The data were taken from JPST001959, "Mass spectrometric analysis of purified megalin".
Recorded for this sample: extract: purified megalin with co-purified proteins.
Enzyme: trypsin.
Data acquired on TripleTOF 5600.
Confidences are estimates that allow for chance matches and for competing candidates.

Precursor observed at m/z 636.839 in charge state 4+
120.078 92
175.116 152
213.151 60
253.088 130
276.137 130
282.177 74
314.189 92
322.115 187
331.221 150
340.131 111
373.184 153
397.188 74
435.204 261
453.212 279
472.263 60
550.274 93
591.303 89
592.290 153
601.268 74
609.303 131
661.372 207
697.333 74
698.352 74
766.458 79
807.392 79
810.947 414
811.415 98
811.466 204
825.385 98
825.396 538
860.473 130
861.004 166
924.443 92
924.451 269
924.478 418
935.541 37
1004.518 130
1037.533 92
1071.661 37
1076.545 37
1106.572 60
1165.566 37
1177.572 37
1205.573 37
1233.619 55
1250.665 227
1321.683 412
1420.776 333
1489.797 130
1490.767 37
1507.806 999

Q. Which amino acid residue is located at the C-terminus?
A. R, arginine.

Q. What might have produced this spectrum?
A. DHSLPFQVISVAGTAIALDYDRR (prob. 95%)

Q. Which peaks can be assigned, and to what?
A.
1507.806	y14
810.947	y15 2+
1321.683	y12
1420.776	y13
453.212	b4
924.451	b8
435.204	b4-H2O
1250.665	y11
322.115	b3-H2O
592.290	y4-NH3
175.116	y1
331.221	y2
609.303	y4
860.473	y16 2+
276.137	internal-FQ
1004.518	y8-NH3
1489.797	y14-H2O
340.131	b3
825.385	b7
120.078	immonium F
314.189	y2-NH3
1037.533	b9
591.303	y4-H2O
807.392	b7-H2O
697.333	b6
1106.572	b10-H2O
1233.619	y11-NH3
1490.767	y14-NH3

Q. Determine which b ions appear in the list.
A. b3, b4, b6, b7, b8 and b9.

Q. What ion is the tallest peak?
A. The ion observed at m/z 1507.806 is y14. It represents the last 14 residues (SVAGTAIALDYDRR), charge 1+.

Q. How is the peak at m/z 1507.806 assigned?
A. The peak at m/z 1507.806 is assigned to y14, which represents the last 14 residues (SVAGTAIALDYDRR), charge 1+.